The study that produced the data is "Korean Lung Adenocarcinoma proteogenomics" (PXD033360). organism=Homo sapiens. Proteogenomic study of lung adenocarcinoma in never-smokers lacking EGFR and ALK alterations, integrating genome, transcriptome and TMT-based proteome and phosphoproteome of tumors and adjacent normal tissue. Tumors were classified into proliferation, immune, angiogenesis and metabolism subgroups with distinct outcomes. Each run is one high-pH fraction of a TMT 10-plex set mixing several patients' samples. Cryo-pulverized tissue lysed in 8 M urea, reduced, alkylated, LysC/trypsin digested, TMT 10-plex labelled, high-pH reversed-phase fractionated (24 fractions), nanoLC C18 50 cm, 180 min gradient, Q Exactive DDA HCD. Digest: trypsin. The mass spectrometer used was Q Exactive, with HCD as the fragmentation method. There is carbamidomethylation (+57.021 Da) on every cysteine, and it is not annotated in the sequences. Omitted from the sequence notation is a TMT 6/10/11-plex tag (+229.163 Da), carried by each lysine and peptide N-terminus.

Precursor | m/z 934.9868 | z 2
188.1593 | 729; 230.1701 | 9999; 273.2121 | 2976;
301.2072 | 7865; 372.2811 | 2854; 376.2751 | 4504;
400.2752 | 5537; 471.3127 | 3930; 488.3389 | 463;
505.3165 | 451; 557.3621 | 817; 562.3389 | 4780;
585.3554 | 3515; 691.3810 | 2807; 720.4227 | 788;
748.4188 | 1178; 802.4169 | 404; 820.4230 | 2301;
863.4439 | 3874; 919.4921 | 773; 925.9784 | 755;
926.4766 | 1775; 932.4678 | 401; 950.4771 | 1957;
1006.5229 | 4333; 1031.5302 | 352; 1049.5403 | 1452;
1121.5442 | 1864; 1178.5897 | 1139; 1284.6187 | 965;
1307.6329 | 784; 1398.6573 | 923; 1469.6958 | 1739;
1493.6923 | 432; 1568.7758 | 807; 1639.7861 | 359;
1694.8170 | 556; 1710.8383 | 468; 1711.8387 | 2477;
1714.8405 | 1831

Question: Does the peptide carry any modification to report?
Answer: No reportable modification.

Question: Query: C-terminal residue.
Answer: Lysine (K).

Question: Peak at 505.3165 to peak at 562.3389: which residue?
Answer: The residue matching the gap of 57.0224 is glycine (G), residue mass 57.0215.

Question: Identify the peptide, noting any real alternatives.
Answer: AVANYDSVEEGEK (99%)

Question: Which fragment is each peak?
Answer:
- intact tag, 230.1701
- a1, 273.2121
- b1, 301.2072
- a2, 372.2811
- y1, 376.2751
- b2, 400.2752
- b3, 471.3127
- y2, 505.3165
- a4, 557.3621
- y3, 562.3389
- b4, 585.3554
- y4, 691.3810
- a5, 720.4227
- b5, 748.4188
- y5-H2O, 802.4169
- y5, 820.4230
- b6, 863.4439
- y6, 919.4921
- precursor-H2O²⁺, 925.9784
- precursor-NH3²⁺, 926.4766
- b7-H2O, 932.4678
- b7, 950.4771
- y7, 1006.5229
- b8-H2O, 1031.5302
- b8, 1049.5403
- y8, 1121.5442
- b9, 1178.5897
- y9, 1284.6187
- b10, 1307.6329
- y10, 1398.6573
- y11, 1469.6958
- b12, 1493.6923
- y12, 1568.7758